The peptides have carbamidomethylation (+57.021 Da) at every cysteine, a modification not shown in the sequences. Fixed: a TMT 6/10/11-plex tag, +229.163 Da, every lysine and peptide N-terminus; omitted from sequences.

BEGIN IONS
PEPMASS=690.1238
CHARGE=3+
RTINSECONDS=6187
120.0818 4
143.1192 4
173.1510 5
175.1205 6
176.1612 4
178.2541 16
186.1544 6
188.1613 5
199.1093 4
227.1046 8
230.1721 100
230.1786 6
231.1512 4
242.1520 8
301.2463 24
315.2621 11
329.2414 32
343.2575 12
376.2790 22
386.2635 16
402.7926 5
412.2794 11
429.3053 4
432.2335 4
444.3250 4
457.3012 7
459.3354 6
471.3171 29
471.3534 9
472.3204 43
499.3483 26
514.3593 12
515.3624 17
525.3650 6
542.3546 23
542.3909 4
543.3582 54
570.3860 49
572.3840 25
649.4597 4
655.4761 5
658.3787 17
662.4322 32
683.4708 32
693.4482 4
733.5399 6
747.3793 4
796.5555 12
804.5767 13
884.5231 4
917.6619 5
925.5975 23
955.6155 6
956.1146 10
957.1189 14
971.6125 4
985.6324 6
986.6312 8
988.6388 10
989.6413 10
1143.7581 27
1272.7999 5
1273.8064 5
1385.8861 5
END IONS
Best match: VGLAILEPEIAKK (0.99)
Formula: C88[13C]12H173N18[15N]3O24
Calculated mass: 2067.3276 Da
Mass error: +10.6 ppm
Explained intensity: 52%
Bonds covered: 11 of 12
Protein: Corrinoid protein DSY3155 (DSY3155, Q24SP8)
Position in protein: 73-85
Organism: Desulfitobacterium hafniense
Measured neutral mass: 2067.350 Da
Residues whose order the peaks leave open: P8-E9
Interpreted peaks: cleaved tag at 230.1721, internal-GLA at 242.1520, a1 at 301.2463, b1 at 329.2414, y1 at 376.2790, b2 at 386.2635, y3++ at 402.7926, y4++ at 459.3354, a3 at 471.3534, b3 at 499.3483, a4 at 542.3909, b4 at 570.3860, y6++ at 572.3840, a5 at 655.4761, b5 at 683.4708, y8++ at 693.4482, y2 at 733.5399, b6 at 796.5555, y3 at 804.5767, y4 at 917.6619, b7 at 925.5975, y6 at 1143.7581, y7 at 1272.7999, y7 iso1 at 1273.8064, y8 at 1385.8861

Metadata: Species sampled: Desulfitobacterium hafniense DCB-2. Conditions of this sample: strain: DCB-2; material: cells; extract: OFF-Gel peptide fraction; fraction: 07. Digestion protease: trypsin. Fragment spectra were generated by HCD and measured on Orbitrap Fusion Lumos.